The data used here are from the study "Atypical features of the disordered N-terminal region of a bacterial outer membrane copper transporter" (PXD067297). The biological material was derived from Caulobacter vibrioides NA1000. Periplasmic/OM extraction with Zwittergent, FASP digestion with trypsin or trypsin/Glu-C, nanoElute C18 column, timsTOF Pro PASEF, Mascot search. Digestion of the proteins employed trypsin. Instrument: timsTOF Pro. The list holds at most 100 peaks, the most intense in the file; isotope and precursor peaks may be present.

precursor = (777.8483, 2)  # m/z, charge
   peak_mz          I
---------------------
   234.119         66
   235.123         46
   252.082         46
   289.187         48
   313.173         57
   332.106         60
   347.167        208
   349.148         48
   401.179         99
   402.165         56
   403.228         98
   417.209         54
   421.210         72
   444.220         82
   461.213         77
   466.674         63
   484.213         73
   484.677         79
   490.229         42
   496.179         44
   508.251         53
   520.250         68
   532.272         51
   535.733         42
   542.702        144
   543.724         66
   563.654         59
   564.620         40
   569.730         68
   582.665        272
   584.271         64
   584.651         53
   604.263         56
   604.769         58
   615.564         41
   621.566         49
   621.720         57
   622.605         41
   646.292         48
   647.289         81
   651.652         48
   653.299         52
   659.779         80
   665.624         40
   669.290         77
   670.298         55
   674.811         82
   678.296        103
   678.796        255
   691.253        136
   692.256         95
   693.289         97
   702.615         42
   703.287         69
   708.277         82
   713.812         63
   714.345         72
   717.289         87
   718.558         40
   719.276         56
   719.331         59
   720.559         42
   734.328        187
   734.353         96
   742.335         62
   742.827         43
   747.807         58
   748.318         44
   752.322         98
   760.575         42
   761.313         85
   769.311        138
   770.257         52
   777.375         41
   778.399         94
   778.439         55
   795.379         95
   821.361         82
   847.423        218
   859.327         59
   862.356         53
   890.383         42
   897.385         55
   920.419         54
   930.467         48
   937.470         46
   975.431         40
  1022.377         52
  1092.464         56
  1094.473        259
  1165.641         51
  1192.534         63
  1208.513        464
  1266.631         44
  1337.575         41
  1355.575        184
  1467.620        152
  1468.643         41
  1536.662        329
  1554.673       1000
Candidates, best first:
#1 AQFNSC(cam)LSDENAAK, 99%
Chemical formula: C63H99N19O25S | Error: +2.6 ppm | Explained intensity: 42% | Cleavages seen: 10 of 13 | Protein match: Thiol:disulfide interchange protein dsbA (CCNA_00379, A0A0H3C562) | Residues: 142-155 | Neutral mass: 1553.682 Da
Peak assignments:
mz,ion
289.187,y(3)
332.106,int SDE
347.167,b(3)
349.148,int FNS
403.228,y(4)
461.213,b(4)
532.272,y(5)
604.769,y(11)²⁺
647.289,y(6)
669.290,y(12)-H2O²⁺
678.296,y(12)²⁺
691.253,b(6)-NH3
692.256,b(6)-NH3 M+1
708.277,b(6)
717.289,y(7)-NH3
734.328,y(7)
742.335,y(13)²⁺
821.361,b(7)
847.423,y(8)
890.383,b(8)-H2O
1094.473,y(10)
1208.513,y(11)
1337.575,y(12)-H2O
1355.575,y(12)
1554.673,parent